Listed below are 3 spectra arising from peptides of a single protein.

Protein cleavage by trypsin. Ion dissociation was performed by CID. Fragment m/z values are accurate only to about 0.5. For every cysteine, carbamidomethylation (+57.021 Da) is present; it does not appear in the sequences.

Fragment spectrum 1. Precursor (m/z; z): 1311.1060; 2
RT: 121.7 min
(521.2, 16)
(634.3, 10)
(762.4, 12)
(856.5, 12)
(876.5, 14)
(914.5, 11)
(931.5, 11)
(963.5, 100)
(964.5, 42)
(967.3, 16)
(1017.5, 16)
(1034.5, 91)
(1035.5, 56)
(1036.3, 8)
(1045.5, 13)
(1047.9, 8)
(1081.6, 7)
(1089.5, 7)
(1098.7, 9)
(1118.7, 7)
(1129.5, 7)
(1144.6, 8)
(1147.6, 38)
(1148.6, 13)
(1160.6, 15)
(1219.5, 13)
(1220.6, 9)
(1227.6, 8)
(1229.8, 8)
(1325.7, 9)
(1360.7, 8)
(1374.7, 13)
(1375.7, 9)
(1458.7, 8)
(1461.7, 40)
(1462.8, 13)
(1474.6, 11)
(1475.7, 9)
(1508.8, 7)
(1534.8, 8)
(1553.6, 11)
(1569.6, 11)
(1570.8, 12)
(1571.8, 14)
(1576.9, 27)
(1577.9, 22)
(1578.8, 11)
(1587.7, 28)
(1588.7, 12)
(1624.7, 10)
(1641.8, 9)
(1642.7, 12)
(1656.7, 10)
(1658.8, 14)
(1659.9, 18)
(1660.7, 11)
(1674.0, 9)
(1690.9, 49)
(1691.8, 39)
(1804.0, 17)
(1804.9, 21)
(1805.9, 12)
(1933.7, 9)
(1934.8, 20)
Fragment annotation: 521.2 [y4], 634.3 [y5 +L], 762.4 [y6 +Q], 876.5 [y7 +N], 963.5 [y8 +S], 1034.5 [y9 +A], 1147.6 [y10 +L], 1374.7 [y12 +LN], 1461.7 [y13 +S], 1576.9 [y14 +D], 1690.9 [y15 +N], 1804.0 [y16 +L], 967.3 [y17^2 +E], 1118.7 [y20^2 +STD], 931.5 [b9], 1045.5 [b10 +N], 1160.6 [b11 +D], 1360.7 [b13 +SL], 1474.6 [b14 +N], 1587.7 [b15 +L], 1658.8 [b16 +A], 1129.5 [y10-18], 914.5 [b9-17], 1570.8 [b15-17], 1641.8 [b16-17], 1219.5 [a12], 1017.5 [y9-17 or a10], 964.5 [y8 isotope], 1035.5 [y9 isotope], 1148.6 [y10 isotope], 1375.7 [y12 isotope], 1462.8 [y13 isotope], 1475.7 [b14 isotope], 1571.8 [b15-17 isotope], 1577.9 [y14 isotope], 1588.7 [b15 isotope], 1691.8 [y15 isotope], 1804.9 [y16 isotope]
Proposed peptide: NAEASTDELNDSLNLASNQLDQMK - confident

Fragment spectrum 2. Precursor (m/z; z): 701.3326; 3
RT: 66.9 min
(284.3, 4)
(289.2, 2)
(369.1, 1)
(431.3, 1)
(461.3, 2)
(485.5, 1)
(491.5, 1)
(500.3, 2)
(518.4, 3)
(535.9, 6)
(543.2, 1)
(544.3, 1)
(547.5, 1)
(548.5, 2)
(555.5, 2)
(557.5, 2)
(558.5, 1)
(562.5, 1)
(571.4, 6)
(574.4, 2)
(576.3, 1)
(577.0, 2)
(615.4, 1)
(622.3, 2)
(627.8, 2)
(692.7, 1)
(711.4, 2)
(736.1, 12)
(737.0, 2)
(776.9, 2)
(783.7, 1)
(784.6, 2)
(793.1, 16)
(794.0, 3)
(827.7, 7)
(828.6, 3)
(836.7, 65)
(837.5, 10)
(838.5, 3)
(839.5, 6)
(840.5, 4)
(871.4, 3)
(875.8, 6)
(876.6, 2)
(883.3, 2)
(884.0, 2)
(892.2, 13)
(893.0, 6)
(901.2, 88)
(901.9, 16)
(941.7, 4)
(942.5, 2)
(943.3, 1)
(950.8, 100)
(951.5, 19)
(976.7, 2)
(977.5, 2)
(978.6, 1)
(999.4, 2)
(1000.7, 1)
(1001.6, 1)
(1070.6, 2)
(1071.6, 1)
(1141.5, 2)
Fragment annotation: 461.3 [y5], 871.4 [y8 +CHL], 1070.6 [y10 +AQ], 535.9 [y10^2], 571.4 [y11^2 +A], 736.1 [y14^2 +SEL], 793.1 [y15^2 +N], 836.7 [y16^2 +S], 901.2 [y17^2 +E], 950.8 [y18^2 +V], 518.4 [b5], 892.2 [y17-18^2], 284.3 [b3-18], 1071.6 [y10 isotope]
Proposed peptide: TTVESNSELAAQCHLGDAAK - confident

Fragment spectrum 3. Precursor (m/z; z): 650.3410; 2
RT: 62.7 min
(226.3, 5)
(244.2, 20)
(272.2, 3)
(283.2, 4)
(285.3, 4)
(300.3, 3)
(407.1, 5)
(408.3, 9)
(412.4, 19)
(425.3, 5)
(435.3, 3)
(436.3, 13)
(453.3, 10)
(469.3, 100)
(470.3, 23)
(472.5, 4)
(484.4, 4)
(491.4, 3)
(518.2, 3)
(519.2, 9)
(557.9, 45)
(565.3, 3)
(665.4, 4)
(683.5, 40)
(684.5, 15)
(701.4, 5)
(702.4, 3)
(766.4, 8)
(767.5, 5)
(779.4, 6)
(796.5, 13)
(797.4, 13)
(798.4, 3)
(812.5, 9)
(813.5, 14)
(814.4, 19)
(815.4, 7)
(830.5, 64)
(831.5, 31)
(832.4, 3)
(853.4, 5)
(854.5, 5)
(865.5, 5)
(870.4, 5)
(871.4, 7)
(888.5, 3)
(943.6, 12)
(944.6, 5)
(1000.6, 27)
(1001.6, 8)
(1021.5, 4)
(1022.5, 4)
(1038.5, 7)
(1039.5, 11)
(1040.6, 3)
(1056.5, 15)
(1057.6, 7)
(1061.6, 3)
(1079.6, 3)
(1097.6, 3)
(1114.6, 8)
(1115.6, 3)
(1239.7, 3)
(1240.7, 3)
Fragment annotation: 244.2 [y2 +PK], 412.4 [y4 +PA], 469.3 [y5 +G], 683.5 [y7 +TL], 830.5 [y8 +M[Oxidation]], 943.6 [y9 +L], 472.5 [y9^2], 1000.6 [y10 +G], 1114.6 [y11 +N], 557.9 [y11^2], 300.3 [b3 +ANN], 470.3 [b5 +GL], 888.5 [b9], 1056.5 [b11 +PA], 226.3 [y2-18], 665.4 [y7-18], 812.5 [y8-18], 1097.6 [y11-17], 283.2 [b3-17], 453.3 [b5-17], 701.4 [b7-17], 814.4 [b8-17], 870.4 [b9-18], 871.4 [b9-17], 1038.5 [b11-18], 1039.5 [b11-17], 272.2 [a3], 813.5 [b8-18 or y8-17], 684.5 [y7 isotope], 815.4 [b8-17 isotope], 944.6 [y9 isotope], 1001.6 [y10 isotope], 1040.6 [b11-17 isotope], 1057.6 [b11 isotope], 1115.6 [y11 isotope]
Proposed peptide: ANNGLM[Oxidation]TLGPAPK - confident

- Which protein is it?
  Uncharacterized protein (Bd0161, Q6MRC7, Bdellovibrio bacteriovorus).

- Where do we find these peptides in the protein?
  NAEASTDELNDSLNLASNQLDQMK (336-359), ANNGLMTLGPAPK (412-424), TTVESNSELAAQCHLGDAAK (450-469).

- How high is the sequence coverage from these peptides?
  57 of the 485 residues, or 12%.